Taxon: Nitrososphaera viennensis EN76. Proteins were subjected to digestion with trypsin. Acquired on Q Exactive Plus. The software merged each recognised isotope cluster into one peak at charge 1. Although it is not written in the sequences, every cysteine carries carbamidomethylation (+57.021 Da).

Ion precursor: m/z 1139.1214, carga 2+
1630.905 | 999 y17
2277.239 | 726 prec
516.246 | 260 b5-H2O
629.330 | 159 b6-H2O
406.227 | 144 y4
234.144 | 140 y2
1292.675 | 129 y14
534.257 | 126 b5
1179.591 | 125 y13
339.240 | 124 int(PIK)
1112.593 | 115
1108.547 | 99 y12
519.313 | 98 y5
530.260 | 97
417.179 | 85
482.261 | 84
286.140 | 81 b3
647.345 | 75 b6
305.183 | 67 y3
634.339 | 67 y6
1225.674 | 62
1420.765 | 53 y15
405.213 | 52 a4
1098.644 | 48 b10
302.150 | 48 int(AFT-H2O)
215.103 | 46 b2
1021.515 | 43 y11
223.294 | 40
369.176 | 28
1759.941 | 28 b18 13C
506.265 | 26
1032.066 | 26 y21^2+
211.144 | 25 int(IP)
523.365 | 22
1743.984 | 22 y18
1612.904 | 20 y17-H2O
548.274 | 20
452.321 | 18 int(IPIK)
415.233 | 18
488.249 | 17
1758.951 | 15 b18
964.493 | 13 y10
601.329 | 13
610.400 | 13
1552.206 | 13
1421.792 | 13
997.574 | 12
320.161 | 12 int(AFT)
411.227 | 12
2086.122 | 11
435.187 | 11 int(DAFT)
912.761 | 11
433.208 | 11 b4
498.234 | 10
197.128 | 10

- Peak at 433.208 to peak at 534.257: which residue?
  They sit 101.049 apart, and that matches threonine (T) (residue mass 101.048).

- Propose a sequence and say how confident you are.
  1. VDAFTIPIKLASGGSSVDITASK (secure)

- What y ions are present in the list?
  y2, y3, y4, y5, y6, y10, y11, y12, y13, y14, y15, y17, y18 and y21.

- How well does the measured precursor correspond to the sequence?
  A theoretical m/z of 1139.1205 puts the error at +0.8 ppm.

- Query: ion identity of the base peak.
  The ion y17 gives the peak at m/z 1630.905; it corresponds to the last 17 residues (PIKLASGGSSVDITASK), charge 1+.